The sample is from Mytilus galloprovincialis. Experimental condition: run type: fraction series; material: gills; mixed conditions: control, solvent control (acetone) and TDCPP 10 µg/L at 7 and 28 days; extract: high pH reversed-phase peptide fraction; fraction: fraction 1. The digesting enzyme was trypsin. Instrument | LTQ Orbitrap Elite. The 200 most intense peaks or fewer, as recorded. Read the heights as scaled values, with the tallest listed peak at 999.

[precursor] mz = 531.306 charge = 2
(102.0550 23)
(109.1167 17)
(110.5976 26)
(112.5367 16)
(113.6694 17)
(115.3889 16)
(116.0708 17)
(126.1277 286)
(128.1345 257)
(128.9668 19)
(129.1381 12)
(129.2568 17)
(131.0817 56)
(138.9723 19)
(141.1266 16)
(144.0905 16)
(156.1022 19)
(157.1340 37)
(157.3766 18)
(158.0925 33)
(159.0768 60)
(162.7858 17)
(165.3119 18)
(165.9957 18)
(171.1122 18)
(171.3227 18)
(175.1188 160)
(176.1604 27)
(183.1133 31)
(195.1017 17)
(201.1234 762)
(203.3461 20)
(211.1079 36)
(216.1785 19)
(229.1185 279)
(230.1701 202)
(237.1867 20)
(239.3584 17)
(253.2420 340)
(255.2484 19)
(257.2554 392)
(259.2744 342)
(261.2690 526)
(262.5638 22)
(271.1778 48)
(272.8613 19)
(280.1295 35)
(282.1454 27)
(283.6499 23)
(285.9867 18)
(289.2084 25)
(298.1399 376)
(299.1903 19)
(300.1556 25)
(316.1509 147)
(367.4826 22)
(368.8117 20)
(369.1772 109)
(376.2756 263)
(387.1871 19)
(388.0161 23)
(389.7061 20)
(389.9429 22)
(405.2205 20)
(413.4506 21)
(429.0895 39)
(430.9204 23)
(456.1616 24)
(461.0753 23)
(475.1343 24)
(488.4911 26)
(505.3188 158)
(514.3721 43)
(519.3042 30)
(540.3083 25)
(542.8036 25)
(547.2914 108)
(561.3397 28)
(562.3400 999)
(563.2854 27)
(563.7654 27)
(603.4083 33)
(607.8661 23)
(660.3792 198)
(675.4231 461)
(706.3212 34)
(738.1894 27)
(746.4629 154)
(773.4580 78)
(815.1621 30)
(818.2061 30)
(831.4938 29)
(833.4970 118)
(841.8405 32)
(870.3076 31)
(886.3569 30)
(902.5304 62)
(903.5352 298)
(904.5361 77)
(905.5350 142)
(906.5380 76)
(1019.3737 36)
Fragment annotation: imm. E 102.0550, tag reporter 126.1277, tag reporter 128.1345, tag reporter 129.1381, int(SA-28) 131.0817, int(SA) 159.0768, int(LG) 171.1122, a2 201.1234, b2-18 211.1079, b2 229.1185, intact tag 230.1701, int(LGE-18) 282.1454, b3-18 298.1399, int(LGE) 300.1556, b3 316.1509, b4-18 369.1772, y1 376.2756, b4 387.1871, y2 505.3188, y3 562.3400, y4 675.4231, y5 746.4629, y6 833.4970
First choice: DLSALGEK(tmt)
Estimated confidence: 99%
Runners-up: nothing close
Mods: a TMT 6/10/11-plex tag on K8
Calculated mass: 1060.5967 Da
Intensity explained: 52%
Bonds covered: 6 of 7
Species: Mytilus galloprovincialis
Order taken from the database: D1-L2